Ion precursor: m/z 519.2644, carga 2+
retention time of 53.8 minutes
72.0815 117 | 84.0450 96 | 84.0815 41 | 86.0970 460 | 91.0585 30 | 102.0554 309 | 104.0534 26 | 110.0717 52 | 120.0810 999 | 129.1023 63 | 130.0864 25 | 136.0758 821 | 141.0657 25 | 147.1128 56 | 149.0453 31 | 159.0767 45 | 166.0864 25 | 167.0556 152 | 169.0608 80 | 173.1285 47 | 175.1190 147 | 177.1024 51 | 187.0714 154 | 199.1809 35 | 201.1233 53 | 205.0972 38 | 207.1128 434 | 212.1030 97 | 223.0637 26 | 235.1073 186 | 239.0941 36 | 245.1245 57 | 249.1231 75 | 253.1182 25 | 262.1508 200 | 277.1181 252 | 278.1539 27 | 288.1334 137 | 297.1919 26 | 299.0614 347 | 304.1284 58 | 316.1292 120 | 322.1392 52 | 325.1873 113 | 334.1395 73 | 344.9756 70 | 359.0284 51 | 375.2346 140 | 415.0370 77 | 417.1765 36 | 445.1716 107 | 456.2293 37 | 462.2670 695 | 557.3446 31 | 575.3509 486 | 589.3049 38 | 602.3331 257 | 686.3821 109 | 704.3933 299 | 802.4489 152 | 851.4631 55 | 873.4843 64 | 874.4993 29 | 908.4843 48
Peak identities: 175.12 is y1; 262.15 is y2; 375.23 is y3; 462.27 is y4; 575.35 is y5; 704.39 is y6; 851.46 is y7; 908.48 is y8; 187.07 is b2; 334.14 is b3; 245.12 is y2-NH3; 557.34 is y5-H2O; 686.38 is y6-H2O; 169.06 is b2-H2O; 316.13 is b3-H2O; 445.17 is b4-H2O; 102.06 is a1; 159.08 is a2; 173.13 is internal-LS-CO; 177.10 is internal-GF-CO; 201.12 is internal-LS; 205.10 is internal-GF; 249.12 is internal-FE-CO; 277.12 is internal-FE; 84.05 is imm E-H2O; 86.10 is imm L/I; 120.08 is imm F
Candidate: EGFELSISR [almost certain]
Formula: C45H72N12O16 | Mass error: -4.5 ppm | Cleavages seen: 8 of 8 | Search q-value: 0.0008 | Protein match: Large ribosomal subunit assembly factor BipA (bipA, A1B997) | Taxon: Paracoccus denitrificans | Order not fixed by the main ion series: none

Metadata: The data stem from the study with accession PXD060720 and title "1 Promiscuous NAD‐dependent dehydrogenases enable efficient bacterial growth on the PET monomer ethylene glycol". The biological material was derived from Paracoccus denitrificans SD1. Sample conditions: material: cells. Cleaved with trypsin. Instrument: Orbitrap Exploris 480, HCD.